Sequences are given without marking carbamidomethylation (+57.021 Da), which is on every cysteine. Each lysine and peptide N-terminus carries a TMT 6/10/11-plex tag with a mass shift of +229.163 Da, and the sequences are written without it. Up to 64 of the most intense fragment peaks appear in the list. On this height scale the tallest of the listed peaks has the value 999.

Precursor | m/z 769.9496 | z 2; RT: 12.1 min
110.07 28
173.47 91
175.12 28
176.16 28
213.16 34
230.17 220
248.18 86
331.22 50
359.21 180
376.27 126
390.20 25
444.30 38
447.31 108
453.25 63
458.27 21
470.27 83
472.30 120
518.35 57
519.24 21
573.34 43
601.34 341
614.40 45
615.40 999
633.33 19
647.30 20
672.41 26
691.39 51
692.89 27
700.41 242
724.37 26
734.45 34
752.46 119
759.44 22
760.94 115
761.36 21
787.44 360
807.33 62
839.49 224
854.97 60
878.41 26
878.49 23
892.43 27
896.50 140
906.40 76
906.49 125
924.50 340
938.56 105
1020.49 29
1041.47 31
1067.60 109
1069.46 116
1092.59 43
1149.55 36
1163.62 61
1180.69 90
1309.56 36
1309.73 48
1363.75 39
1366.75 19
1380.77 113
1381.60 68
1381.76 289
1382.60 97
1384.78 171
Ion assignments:
y(1) +K: 376.27
y(2) +A: 447.31
y(3) +A: 518.35
y(4) +P: 615.40
y(5) +H: 752.46
y(6) +S: 839.49
y(7) +V: 938.56
y(8) +E: 1067.60
y(9) +I: 1180.69
b(1) +E: 359.21
b(2) +I: 472.30
b(3) +E: 601.34
b(4) +V: 700.41
b(5) +S: 787.44
b(6) +H: 924.50
b(8) +PA: 1092.59
b(9) +A: 1163.62
b(6)-H2O: 906.49
a(1): 331.22
a(2): 444.30
a(3): 573.34
a(4): 672.41
a(5): 759.44
a(6): 896.50
precursor-H2O++: 760.94
immonium H: 110.07
whole tag: 230.17
Possible peptides:
1. EIEVSHPAAK, probability 0.99
Elemental formula: C63[13C]8H117N15[15N]2O20 | Calculated mass: 1537.8870 Da | Error: -1.5 ppm | Bonds covered: 9 of 9 | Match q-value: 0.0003 | Residues whose order the peaks leave open: none
Looks chimeric with: CEQCVYPPTR [z=2] - y(1) 175.12, y(4) 470.27, b(2) 519.24, y(5) 633.33, b(3) 647.30, b(4) 807.33, y(7) 892.43, b(5) 906.40, y(8) 1020.49, b(6) 1069.46

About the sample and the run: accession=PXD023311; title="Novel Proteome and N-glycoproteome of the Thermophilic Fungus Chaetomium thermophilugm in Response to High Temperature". Sample: Thermochaetoides thermophila. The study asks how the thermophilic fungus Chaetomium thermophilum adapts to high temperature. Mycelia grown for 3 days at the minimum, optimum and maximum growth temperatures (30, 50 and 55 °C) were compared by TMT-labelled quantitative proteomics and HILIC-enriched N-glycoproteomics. Recorded for this sample: strain: CGMCC 3.17990; material: mycelium; medium: CCM medium; time: 3 days growth; temperature: 30, 50 and 55 °C mixed in one TMT set; fraction: 13. Cleavage enzyme: trypsin. Spectra from Q Exactive Plus, fragmentation method HCD.